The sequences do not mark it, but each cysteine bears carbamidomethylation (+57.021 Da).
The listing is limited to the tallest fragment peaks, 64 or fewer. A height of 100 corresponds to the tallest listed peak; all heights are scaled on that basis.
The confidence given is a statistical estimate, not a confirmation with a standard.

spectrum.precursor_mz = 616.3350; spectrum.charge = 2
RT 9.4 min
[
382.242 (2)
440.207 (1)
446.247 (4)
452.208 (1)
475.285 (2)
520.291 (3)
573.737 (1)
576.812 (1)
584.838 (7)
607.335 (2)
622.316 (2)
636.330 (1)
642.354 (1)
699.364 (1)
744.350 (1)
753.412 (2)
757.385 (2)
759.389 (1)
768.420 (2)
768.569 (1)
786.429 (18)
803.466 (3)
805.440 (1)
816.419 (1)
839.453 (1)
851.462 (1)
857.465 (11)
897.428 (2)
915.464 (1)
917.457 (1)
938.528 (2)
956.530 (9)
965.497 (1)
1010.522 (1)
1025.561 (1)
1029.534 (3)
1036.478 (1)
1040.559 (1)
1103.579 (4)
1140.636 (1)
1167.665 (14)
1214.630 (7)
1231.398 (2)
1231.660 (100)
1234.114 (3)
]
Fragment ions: {"475.285": "y5", "786.429": "y8 +PVD", "857.465": "y9 +A", "956.530": "y10 +V", "1103.579": "y11 +M[+15.9949]", "446.247": "b4", "642.354": "b6 +PV", "757.385": "b7 +D", "915.464": "b9 +GT", "768.420": "y8-H2O", "839.453": "y9-H2O", "938.528": "y10-H2O", "382.242": "b4-CH4SO", "897.428": "b9-H2O", "1010.522": "b10-H2O", "607.335": "precursor-H2O²⁺", "1231.660": "precursor"}
Candidate peptides: {"KM[+15.9949]VAPVDGTIGK": "near certain"}
Molecular formula: C53H94N14O17S; Mass error: -7.1 ppm; Backbone bonds with an ion: 7 of 11; Precursor neutral mass: 1230.655 Da

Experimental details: Enzyme: trypsin. Instrument = timsTOF Pro.